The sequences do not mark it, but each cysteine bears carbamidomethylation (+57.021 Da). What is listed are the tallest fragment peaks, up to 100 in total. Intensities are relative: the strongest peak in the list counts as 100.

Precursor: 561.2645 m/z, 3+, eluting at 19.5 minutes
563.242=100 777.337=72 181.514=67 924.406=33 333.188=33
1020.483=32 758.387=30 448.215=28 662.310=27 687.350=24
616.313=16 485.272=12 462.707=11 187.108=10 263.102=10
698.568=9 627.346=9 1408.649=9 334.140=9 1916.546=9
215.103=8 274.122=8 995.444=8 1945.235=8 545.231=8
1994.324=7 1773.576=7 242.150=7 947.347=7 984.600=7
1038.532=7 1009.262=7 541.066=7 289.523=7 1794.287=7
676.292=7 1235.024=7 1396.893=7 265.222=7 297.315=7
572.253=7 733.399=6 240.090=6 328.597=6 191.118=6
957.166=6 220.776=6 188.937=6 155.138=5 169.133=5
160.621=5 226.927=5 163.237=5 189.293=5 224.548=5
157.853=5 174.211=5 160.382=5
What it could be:
1) DKQLMAAFDVDDTGR | 99%
Mods: none
Molecular formula: C70H112N20O26S
Monoisotopic mass: 1680.7777 Da
Observed mass: 1680.772 Da
Residues whose order the peaks leave open: D1-L4, T13-R15
Ions assigned:
  187.108 int DV-CO
  215.103 int DV
  242.150 int QL
  263.102 int FD
  274.122 int MAA
  333.188 y3
  334.140 int AFD
  448.215 y4
  462.707 y8^2
  485.272 b4
  545.231 y5-H2O
  563.242 y5
  616.313 b5
  662.310 y6
  687.350 b6
  758.387 b7
  777.337 y7
  924.406 y8
  995.444 y9
  1020.483 b9

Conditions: The sample comes from Chlamydomonas reinhardtii. Experimental condition: strain: CC-4422 (dhc1b-3, mt+); genotype: dhc1b-3 temperature-sensitive dynein-2 heavy chain mutant; material: cilia; treatment: 34 °C for 10 hours, in situ DSSO cross-linking; medium: Tris-acetate-phosphate (TAP); extract: DSSO cross-linked peptides, size exclusion chromatography fraction; fraction: SEC A2. Protease for the digest: trypsin. Source instrument: Orbitrap Eclipse.